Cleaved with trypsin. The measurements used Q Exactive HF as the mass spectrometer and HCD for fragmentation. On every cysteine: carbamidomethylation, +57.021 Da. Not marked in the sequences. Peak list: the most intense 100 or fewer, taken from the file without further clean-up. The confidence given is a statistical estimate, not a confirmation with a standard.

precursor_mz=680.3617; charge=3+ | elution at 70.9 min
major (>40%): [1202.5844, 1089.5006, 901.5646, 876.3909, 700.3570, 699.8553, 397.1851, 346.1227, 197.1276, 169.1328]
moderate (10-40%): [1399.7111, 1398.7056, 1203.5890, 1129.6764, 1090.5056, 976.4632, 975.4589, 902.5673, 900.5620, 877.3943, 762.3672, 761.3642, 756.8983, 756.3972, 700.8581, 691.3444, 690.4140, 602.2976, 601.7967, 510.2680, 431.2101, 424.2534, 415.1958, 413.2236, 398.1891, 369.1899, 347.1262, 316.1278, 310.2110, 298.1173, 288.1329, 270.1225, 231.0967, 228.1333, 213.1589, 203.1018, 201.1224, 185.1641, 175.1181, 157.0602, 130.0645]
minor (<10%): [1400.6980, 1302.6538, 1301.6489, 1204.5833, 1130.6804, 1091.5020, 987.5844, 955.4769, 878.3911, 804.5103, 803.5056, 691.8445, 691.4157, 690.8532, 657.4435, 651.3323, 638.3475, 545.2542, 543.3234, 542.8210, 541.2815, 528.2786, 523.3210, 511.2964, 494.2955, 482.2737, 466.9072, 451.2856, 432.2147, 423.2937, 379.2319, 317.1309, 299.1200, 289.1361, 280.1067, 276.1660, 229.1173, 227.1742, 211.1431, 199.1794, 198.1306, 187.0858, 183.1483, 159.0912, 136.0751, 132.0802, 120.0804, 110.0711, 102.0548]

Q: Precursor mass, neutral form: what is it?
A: 2038.063 Da, the result of (m/z minus 1.00728) times 3.

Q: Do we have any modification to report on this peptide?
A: No, nothing to report.

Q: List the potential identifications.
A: EWVILPVLNVDGYQHTR (99%)

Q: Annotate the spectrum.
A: a1 (102.0548) | H immonium (110.0711) | Y immonium (136.0751) | W immonium (159.0912) | internal PV-CO (169.1328) | y1 (175.1181) | internal LP-CO (183.1483) | internal VI-CO (185.1641) | internal PV (197.1276) | internal PV iso1 (198.1306) | internal IL-CO (199.1794) | internal LP (211.1431) | internal VI (213.1589) | internal IL (227.1742) | internal LN (228.1333) | y2 (276.1660) | a2 (288.1329) | a2 iso1 (289.1361) | b2-H2O (298.1173) | b2-H2O iso1 (299.1200) | internal LPV (310.2110) | b2 (316.1278) | b2 iso1 (317.1309) | b3-H2O (397.1851) | b3-H2O iso1 (398.1891) | y3 (413.2236) | b3 (415.1958) | internal VILP (423.2937) | internal PVLN (424.2534) | b4-H2O (510.2680) | internal PVLNV (523.3210) | b4 (528.2786) | y4 (541.2815) | y9^2+ (545.2542) | y10^2+ (601.7967) | y10^2+ iso1 (602.2976) | internal PVLNVD (638.3475) | y11^2+ (651.3323) | y12-H2O^2+ (690.8532) | y12-NH3^2+ (691.3444) | y12-NH3^2+ iso1 (691.8445) | y12^2+ (699.8553) | y12^2+ iso1 (700.3570) | y12^2+ iso2 (700.8581) | y13^2+ (756.3972) | y13^2+ iso1 (756.8983) | y6 (761.3642) | y6 iso1 (762.3672) | y7 (876.3909) | y7 iso1 (877.3943) | y7 iso2 (878.3911) | y8 (975.4589) | y8 iso1 (976.4632) | y9 (1089.5006) | y9 iso1 (1090.5056) | y9 iso2 (1091.5020) | y10 (1202.5844) | y10 iso1 (1203.5890) | y10 iso2 (1204.5833) | y11 (1301.6489) | y11 iso1 (1302.6538) | y12 (1398.7056) | y12 iso1 (1399.7111)

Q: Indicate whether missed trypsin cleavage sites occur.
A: Zero missed sites.

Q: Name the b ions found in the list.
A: b2, b3 and b4.